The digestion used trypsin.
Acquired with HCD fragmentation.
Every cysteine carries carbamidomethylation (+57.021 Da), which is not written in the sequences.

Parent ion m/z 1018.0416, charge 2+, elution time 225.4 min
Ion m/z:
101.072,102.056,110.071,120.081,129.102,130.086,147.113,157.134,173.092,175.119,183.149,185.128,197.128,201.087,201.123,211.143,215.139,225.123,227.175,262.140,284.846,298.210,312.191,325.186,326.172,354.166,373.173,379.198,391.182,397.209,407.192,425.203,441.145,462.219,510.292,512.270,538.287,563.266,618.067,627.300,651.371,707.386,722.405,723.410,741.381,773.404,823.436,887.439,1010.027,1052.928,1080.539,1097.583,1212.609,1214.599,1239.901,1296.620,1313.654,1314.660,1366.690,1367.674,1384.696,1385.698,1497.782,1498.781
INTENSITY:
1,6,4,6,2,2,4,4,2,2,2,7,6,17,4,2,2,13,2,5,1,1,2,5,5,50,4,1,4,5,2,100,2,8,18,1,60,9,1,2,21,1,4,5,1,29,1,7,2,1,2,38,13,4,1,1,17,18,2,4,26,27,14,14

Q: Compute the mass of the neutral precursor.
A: 2034.069 Da, which is the difference m/z − 1.00728 multiplied by 2.

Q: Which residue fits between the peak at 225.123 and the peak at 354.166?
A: The peaks are 129.043 apart, matching glutamate (E) with residue mass 129.043.

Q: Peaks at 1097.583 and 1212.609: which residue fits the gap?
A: The spacing comes out at 115.026. That corresponds to aspartate (D), residue mass 115.027.

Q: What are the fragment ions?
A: 147.113 y1; 262.140 y2; 391.182 y3; 462.219 y4; 563.266 y5; 773.404 y7; 887.439 y8; 1097.583 y10; 1212.609 y11; 1313.654 y12; 1384.696 y13; 1497.782 y14; 225.123 b2; 354.166 b3; 425.203 b4; 538.287 b5; 651.371 b6; 722.405 b7; 129.102 y1-H2O; 130.086 y1-NH3; 373.173 y3-H2O; 1296.620 y12-NH3; 1366.690 y13-H2O; 1367.674 y13-NH3; 407.192 b4-H2O; 197.128 a2; 326.172 a3; 397.209 a4; 510.292 a5; 157.134 int. AI-CO; 173.092 int. AT; 183.149 int. PL-CO; 185.128 int. AI; 201.087 int. EA; 211.143 int. PL; 215.139 int. LT; 227.175 int. II; 298.210 int. AII; 312.191 int. PLT; 325.186 int. PLN; 512.270 int. PLTAE; 627.300 int. PLTAED; 101.072 Q immonium; 102.056 E immonium; 1314.660 y12 isotope; 1385.698 y13 isotope; 1498.781 y14 isotope

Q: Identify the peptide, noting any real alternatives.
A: (pyro)-QLEAIIATDPLNPLTAEDK
Match confidence: near certain, 99%

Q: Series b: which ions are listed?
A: b2, b3, b4, b5, b6 and b7.

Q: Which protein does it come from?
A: Phosphatidylinositol 4,5-bisphosphate 3-kinase catalytic subunit gamma isoform (PIK3CG, P48736), residues 554 to 572.

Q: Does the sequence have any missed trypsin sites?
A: The peptide contains none.

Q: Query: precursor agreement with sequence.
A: Error in ppm: +8.1 (calculated m/z 1018.0333).